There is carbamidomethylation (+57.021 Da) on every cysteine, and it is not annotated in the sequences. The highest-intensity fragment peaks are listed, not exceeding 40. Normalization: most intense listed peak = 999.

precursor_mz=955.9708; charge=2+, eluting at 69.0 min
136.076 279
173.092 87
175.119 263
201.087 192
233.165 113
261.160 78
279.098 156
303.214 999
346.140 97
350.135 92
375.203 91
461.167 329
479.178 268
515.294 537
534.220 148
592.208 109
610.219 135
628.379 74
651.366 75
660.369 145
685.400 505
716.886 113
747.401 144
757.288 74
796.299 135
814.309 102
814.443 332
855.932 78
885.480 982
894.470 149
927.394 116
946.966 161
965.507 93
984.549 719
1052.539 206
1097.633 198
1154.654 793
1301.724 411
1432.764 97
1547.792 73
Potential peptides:
1. EAYDMFGLVAEGLPDKR (confidence 99%)
Mass error: +1.4 ppm | Intensity explained: 88% | Species: Sulfurospirillum multivorans | Stretches of unproven order: E1-A2, P14-D15
Peak labels: 136.076 (Y immonium) | 173.092 (a2) | 175.119 (y1) | 201.087 (b2) | 279.098 (int YD) | 303.214 (y2) | 346.140 (b3-H2O) | 350.135 (int AYD) | 461.167 (b4-H2O) | 479.178 (b4) | 515.294 (y4) | 592.208 (b5-H2O) | 610.219 (b5) | 628.379 (y5) | 651.366 (y12 2+) | 685.400 (y6) | 716.886 (y13 2+) | 757.288 (b6) | 796.299 (b7-H2O) | 814.309 (b7) | 814.443 (y7) | 855.932 (y15 2+) | 885.480 (y8) | 927.394 (b8) | 946.966 (precursor-H2O 2+) | 984.549 (y9) | 1097.633 (y10) | 1154.654 (y11) | 1301.724 (y12) | 1432.764 (y13) | 1547.792 (y14)

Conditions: Species listed for the study: Sulfurospirillum multivorans and Sulfurospirillum cavolei NBRC 109482. Experimental condition: material: cells; extract: crude extract, short SDS gel cleanup. Protein digestion was performed with trypsin. Mass spectrometer: Orbitrap Fusion. Fragmentation method: HCD.